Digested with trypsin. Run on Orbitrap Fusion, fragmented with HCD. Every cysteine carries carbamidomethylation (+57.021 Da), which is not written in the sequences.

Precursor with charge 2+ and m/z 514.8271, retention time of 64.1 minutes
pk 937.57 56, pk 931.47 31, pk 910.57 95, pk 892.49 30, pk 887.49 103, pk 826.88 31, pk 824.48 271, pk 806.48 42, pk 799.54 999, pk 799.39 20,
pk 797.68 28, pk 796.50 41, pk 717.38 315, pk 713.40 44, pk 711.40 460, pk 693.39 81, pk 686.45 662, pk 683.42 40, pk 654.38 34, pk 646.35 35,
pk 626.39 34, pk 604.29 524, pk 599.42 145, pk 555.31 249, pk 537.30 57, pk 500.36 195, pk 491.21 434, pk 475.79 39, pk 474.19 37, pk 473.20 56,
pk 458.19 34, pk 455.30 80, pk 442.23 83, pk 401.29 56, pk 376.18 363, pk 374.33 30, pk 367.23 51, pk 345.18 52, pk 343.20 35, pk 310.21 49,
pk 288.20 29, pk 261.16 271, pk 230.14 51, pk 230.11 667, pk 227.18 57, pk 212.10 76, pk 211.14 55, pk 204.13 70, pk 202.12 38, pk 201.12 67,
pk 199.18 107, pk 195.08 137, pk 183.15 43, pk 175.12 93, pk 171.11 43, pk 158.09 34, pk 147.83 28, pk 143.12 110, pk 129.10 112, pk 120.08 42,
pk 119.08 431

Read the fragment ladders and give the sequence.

For the precursor at m/z 514.8271 in charge state 2+, the neutral mass is 1027.640 Da.

The y series goes from the C-terminus, and its starting value is water plus a proton (19.018):
y1 175.12: +156.10 = R
y2 288.20: +113.08 = L/I
y3 401.29: +113.09 = L/I
y4 500.36: +99.07 = V
y5 599.42: +99.06 = V
y6 686.45: +87.03 = S
y7 799.54: +113.09 = L/I
What remains between the final y ion and the whole peptide (MH+)? 229.11 = perhaps Q + T (order unknown)

b ions read from the N-terminal end; the starting point is a proton (1.007):
b2 230.11: +229.10 = perhaps Q + T (order unknown)
b3 343.20: +113.09 = L/I

These singly charged ions give only part of the sequence: (229.10 Da)LSVVLLR. Mass does not tell L from I, so L stands for either.

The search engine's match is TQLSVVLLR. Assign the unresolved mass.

TQ accounts for the 229.10 gap (calc. 229.106).
Peptide mass: 1027.639 Da (calculated).

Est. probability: 0.99
Assignments: y1-NH3+ = 158.09 | y1+ = 175.12 | a2+ = 202.12 | b2-H2O+ = 212.10 | b2+ = 230.11 | y2+ = 288.20 | b3+ = 343.20 | y3+ = 401.29 | y8-H2O++ = 455.30 | y4+ = 500.36 | y5+ = 599.42 | y6+ = 686.45 | y7+ = 799.54 | y8-NH3+ = 910.57
Looks chimeric with: KSEPLVGIILDNGGK, charge 3, m/z 513.96; its peaks: y2+ = 204.13 | y3+ = 261.16 | b3+ = 345.18 | b4+ = 442.23 | b5+ = 555.31 | b6+ = 654.38 | b7+ = 711.40 | b8+ = 824.48 | b9+ = 937.57